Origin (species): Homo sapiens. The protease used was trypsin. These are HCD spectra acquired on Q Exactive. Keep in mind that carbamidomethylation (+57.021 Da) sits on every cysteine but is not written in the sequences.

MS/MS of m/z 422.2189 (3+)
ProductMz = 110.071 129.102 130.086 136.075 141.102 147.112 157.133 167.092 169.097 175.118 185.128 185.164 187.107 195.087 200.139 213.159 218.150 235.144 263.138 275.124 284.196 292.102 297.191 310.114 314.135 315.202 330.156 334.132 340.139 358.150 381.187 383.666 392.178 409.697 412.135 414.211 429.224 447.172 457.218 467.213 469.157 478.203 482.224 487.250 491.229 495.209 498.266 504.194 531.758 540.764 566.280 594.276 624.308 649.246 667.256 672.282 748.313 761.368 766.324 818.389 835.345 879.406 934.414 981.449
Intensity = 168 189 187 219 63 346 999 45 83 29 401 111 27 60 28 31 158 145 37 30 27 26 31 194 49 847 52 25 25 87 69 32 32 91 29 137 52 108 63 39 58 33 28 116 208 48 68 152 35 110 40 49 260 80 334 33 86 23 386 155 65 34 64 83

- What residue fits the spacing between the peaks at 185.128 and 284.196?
  Gap: 99.068 | Match: valine (V) | Residue mass: 99.068

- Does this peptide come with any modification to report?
  No modification to report.

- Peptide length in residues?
  It contains 12 residues.

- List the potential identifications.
  1) ALVYGHHGDPAK (confidence 0.99)

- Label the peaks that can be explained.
  y1 = 147.112, y2 = 218.150, y3 = 315.202, y5 = 487.250, y6 = 624.308, y7 = 761.368, y7^2 = 381.187, y8 = 818.389, y8^2 = 409.697, y9 = 981.449, y9^2 = 491.229, y10^2 = 540.764, b2 = 185.128, b3 = 284.196, y1-18 = 129.102, y1-17 = 130.086, y2-18 = 200.139, y3-18 = 297.191, y9-18^2 = 482.224, y10-18^2 = 531.758, a2 = 157.133, int PA-28 = 141.102, int GH-28 = 167.092, int PA = 169.097, int LV-28 = 185.164, int GH = 195.087, int LV = 213.159, int VY-28 = 235.144, int VY = 263.138, int HH = 275.124, int HGD = 310.114, int YGH = 358.150, int HHGD = 447.172, int VYGH = 457.218, int YGHH = 495.209, H immonium = 110.071, Y immonium = 136.075

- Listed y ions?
  y1, y2, y3, y5, y6, y7, y8, y9 and y10.

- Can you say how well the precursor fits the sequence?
  Theory gives m/z 422.2193; the error is then -0.9 ppm.

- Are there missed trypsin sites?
  None.

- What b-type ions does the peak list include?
  b2 and b3.